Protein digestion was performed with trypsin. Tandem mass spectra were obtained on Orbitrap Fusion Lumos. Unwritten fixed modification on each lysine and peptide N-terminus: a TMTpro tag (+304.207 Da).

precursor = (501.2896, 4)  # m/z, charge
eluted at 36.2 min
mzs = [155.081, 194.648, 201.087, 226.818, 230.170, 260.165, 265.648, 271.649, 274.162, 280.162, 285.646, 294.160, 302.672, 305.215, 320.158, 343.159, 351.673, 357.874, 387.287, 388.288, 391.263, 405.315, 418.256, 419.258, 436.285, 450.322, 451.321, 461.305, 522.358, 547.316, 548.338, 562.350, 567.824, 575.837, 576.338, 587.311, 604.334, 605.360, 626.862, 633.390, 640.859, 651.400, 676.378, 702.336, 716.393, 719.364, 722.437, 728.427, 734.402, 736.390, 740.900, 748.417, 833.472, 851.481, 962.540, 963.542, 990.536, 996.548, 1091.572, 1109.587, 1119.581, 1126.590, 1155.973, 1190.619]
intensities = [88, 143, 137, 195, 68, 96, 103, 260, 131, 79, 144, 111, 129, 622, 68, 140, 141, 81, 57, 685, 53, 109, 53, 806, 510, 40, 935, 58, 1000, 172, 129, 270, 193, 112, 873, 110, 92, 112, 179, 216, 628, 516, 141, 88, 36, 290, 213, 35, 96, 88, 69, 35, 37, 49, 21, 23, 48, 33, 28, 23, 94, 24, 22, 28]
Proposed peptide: NQGDKEAEAK
Posterior probability: 0.99
Other possibilities: none found
Chemical formula: C67[13C]21H147N17[15N]6O28 | Share of listed intensity explained: 65% | Bond coverage: 9 of 9 | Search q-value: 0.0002 | Neutral mass: 2001.129 Da | Order taken from the database: none
Peak assignments: internal-EA = 201.087 | tag ion = 305.215 | a1 = 391.263 | b1 = 419.258 | y1 = 451.321 | y2 = 522.358 | b2 = 547.316 | internal-DK = 548.338 | internal-KE = 562.350 | b5-NH3++ = 567.824 | b5++ = 576.338 | b3-NH3 = 587.311 | b3 = 604.334 | internal-GDK = 605.360 | y3-H2O = 633.390 | b6++ = 640.859 | y3 = 651.400 | b7++ = 676.378 | b4-NH3 = 702.336 | b4 = 719.364 | y4 = 722.437 | internal-GDKE = 734.402 | b8++ = 740.900 | internal-DKEA = 748.417 | y5-H2O = 833.472 | y5 = 851.481